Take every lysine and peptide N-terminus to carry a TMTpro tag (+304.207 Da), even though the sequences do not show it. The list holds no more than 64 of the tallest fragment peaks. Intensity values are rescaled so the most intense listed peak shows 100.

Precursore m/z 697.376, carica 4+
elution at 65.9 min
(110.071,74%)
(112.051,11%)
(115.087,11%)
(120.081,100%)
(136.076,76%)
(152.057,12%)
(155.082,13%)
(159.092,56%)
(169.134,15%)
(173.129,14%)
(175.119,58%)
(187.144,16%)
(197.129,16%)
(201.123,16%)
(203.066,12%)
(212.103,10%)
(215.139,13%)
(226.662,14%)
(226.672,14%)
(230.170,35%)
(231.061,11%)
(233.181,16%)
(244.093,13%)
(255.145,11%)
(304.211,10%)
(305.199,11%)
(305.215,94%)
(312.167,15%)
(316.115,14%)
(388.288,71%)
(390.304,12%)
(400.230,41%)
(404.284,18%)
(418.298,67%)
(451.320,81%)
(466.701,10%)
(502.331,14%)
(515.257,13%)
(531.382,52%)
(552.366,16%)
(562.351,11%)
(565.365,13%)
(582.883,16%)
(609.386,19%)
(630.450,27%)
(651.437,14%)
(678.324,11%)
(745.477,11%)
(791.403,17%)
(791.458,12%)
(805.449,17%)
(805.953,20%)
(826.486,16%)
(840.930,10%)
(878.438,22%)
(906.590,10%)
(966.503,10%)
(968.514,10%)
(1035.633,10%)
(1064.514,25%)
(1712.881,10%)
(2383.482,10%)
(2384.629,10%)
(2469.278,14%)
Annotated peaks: 175.12 is y1 +R | 400.23 is y4 +AGP | 515.26 is y5 +D | 678.32 is y6 +Y | 791.40 is y7 +L | 878.44 is y8 +S | 1064.51 is y9 +W | 418.30 is b1 +I | 531.38 is b2 +I | 630.45 is b3 +V | 745.48 is b4 +D | 805.45 is b9^2 | 255.15 is y2-NH3 | 312.17 is y3-NH3 | 390.30 is a1 | 244.09 is internal DAG | 136.08 is immonium Y | 159.09 is immonium W | 305.22 is cleaved tag | 805.95 is b9^2 isotope
Best match: IIVDDDDSKIWSLYDAGPR
Posterior probability: 0.99
Modified residues: only the fixed ones; Elemental formula: C113[13C]14H198N26[15N]4O39; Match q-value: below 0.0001; Source protein: Maspardin (SPG21, Q9NZD8); Position in protein: 22-40

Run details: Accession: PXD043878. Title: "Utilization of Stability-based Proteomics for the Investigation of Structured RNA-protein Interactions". The biological material was derived from Homo sapiens. Experimental condition: strain: LNCaP; material: nuclear lysate. Digest: trypsin. The mass spectrometer used was Orbitrap Exploris 480, with HCD as the fragmentation method.